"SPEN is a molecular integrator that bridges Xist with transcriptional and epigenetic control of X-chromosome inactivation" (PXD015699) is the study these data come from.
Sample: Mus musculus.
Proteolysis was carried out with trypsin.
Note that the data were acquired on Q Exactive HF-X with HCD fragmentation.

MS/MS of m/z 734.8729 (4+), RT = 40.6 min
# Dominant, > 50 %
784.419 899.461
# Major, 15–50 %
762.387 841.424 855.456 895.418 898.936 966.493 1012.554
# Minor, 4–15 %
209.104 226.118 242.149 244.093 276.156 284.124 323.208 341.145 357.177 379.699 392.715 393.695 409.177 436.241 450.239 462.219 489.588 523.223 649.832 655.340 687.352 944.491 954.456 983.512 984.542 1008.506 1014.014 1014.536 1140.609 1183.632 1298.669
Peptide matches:
#1 STNNNRVILQDSAGPADSLQAPPKGEEK, 99%
Modified residues: none | Monoisotopic mass: 2935.4635 Da | Precursor mass error: -0.4 ppm | Explained intensity: 80% | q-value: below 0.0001 | From protein: Telomere-associated protein RIF1 (Rif1, Q6PR54) | Organism: Mus musculus | Precursor neutral mass: 2935.462 Da | Order taken from the database: S1-V7, S12-A13, P15-A16, S18-L19, P22-K24, G25-E26, E27-K28
Ions assigned:
- y7, 784.419
- b8, 899.461
- y15 2+, 762.387
- y8, 855.456
- b9, 1012.554
- y18 2+, 898.936
- y9-NH3, 966.493
- y17 2+, 841.424
- internal-LQ, 242.149
- y19-NH3 2+, 954.456
- y11, 1183.632
- y4, 462.219
- internal-QD, 244.093
- y9, 983.512
- internal-AGP, 226.118
- internal-GPAD, 341.145
- internal-PAD, 284.124
- internal-LQD, 357.177
- b7 2+, 393.695
- y14 3+, 489.588
- y2, 276.156
- y12, 1298.669
- internal-PPK, 323.208
- b10, 1140.609
- y12 2+, 649.832
- b8 2+, 450.239
- y7 2+, 392.715